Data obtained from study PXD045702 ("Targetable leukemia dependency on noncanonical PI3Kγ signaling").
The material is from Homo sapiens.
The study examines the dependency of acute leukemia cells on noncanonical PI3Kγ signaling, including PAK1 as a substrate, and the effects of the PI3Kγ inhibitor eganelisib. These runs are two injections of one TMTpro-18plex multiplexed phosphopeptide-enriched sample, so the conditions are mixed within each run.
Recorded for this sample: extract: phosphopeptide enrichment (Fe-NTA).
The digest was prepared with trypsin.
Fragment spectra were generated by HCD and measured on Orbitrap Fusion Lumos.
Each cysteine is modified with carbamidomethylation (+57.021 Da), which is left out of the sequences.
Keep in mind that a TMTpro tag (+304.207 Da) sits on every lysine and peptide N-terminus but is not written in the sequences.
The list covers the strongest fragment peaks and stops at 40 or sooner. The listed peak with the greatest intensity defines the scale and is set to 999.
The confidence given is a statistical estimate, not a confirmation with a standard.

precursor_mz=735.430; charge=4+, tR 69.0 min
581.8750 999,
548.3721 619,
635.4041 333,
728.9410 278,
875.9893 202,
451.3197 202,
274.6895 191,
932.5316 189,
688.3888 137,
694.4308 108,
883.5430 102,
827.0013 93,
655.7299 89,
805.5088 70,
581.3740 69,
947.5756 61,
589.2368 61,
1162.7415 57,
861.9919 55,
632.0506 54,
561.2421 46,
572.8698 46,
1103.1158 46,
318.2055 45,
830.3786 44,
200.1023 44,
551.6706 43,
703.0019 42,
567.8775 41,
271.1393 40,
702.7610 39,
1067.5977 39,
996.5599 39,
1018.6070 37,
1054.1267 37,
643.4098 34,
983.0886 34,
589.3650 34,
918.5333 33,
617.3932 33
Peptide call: PIQSKPQS[Phospho]PVIQAAAVSPK, 0.99
Modifications: phosphorylation on S8; Molecular formula: C111[13C]21H224N27[15N]6O38P; Calculated monoisotopic mass: 2937.6874 Da; Share of listed intensity explained: 85%; Bond coverage: 11 of 18; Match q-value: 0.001; Measured neutral mass: 2937.691 Da; Order not shown by the fragments: P1-Q3, S4-K5, P6-Q7, S8-V10
Peaks accounted for: [(451.3197, "y1"), (548.3721, "y2"), (274.6895, "y2^2"), (635.4041, "y3"), (318.2055, "y3^2"), (805.5088, "y5"), (947.5756, "y7"), (643.4098, "b3"), (1162.7415, "b5"), (581.8750, "b5^2"), (694.4308, "b7^2"), (875.9893, "b10^2"), (932.5316, "b11^2"), (996.5599, "b12^2"), (1067.5977, "b14^2"), (1103.1158, "b15^2"), (617.3932, "y3-H2O"), (572.8698, "b5-H2O^2"), (728.9410, "b8-H3PO4^2"), (827.0013, "b10-H3PO4^2"), (883.5430, "b11-H3PO4^2"), (983.0886, "b13-H3PO4^2"), (1018.6070, "b14-H3PO4^2"), (1054.1267, "b15-H3PO4^2"), (200.1023, "int(QA)"), (271.1393, "int(QAA)"), (589.2368, "int(PQS[Phospho]PV)")]